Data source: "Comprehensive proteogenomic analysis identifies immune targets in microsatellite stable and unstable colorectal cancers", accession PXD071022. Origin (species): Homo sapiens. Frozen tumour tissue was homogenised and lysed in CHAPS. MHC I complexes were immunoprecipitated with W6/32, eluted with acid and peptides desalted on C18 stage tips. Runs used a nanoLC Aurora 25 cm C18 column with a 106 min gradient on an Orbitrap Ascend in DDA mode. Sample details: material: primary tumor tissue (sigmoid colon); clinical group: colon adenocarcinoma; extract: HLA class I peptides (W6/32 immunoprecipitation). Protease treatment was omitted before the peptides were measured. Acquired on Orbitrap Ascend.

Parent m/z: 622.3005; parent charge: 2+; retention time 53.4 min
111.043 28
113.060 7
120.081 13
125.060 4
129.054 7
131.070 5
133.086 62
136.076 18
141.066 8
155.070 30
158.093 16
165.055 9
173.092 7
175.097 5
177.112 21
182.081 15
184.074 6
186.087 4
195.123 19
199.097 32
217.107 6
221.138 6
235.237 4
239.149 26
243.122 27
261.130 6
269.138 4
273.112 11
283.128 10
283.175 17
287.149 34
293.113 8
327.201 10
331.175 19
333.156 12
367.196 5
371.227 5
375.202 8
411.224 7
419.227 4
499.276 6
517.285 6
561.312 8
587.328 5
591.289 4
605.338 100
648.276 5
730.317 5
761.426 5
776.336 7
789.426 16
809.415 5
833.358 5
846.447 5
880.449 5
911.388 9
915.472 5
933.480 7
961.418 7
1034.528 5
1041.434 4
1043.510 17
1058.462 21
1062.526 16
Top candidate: AEYARVVGSEY
Est. probability: 99%
Lower-ranked matches: none
Modifications: none
Formula: C55H82N14O19
Precursor mass error: -1.3 ppm
Bonds covered: 8 of 10
Precursor neutral mass: 1242.586 Da
Marked peaks:
y1 182.081
y7 809.415
y8 880.449
y9 1043.510
b5 591.289
b7 789.426
b8 846.447
b9 933.480
b10 1062.526
y2-H2O 293.113
b9-H2O 915.472
a2 173.092
a7 761.426
a10 1034.528
immonium Y 136.076
Another precursor seems to contribute: NAFYEHAQTY (2+), giving b2 186.087, y2 283.128, b3 333.156, b7 833.358, y7 911.388, b8 961.418, y8 1058.462